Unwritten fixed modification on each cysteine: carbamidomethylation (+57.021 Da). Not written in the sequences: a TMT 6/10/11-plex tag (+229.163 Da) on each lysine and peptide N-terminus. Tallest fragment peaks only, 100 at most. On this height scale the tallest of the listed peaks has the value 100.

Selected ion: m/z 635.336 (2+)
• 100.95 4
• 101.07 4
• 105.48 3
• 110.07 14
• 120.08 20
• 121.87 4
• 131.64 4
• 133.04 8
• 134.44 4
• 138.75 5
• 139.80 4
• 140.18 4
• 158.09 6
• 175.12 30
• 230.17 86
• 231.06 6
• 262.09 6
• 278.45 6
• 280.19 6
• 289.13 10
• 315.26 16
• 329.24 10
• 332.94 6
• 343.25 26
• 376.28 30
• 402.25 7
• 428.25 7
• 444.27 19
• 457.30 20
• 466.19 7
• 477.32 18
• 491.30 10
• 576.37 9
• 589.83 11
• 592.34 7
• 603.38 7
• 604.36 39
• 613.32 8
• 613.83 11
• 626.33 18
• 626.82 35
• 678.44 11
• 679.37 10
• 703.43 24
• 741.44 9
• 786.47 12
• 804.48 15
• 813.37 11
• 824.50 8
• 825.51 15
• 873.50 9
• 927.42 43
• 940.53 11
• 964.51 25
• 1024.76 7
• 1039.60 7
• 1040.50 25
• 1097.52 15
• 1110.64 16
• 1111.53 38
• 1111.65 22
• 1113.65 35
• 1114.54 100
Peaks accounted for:
* 175.12 = y1
* 466.19 = y3
* 813.37 = y6
* 927.42 = y7
* 343.25 = b1
* 457.30 = b2
* 604.36 = b3
* 703.43 = b4
* 804.48 = b5
* 964.51 = b6
* 158.09 = y1-NH3
* 289.13 = y2-NH3
* 786.47 = b5-H2O
* 315.26 = a1
* 576.37 = a3
* 626.33 = prec-H2O++
* 626.82 = prec-NH3++
* 120.08 = imm(F)
* 133.04 = imm(C(cam))
* 230.17 = intact tag
Proposed peptide: LNFVTCMR (near certain)
Mods: only the fixed ones
Explained intensity: 45%
Backbone bonds with an ion: 7 of 7
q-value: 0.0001
Protein match: Chromosome 11 open reading frame 54 (CD1H11orf54, A0ABI7XIT2)
Organism: Felis catus
Order not fixed by the main ion series: none

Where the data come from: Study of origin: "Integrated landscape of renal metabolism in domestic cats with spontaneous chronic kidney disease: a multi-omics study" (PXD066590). The sample was prepared from Felis catus. Sample details: material: kidney medulla. Digest: trypsin. The instrument was Orbitrap Fusion Lumos.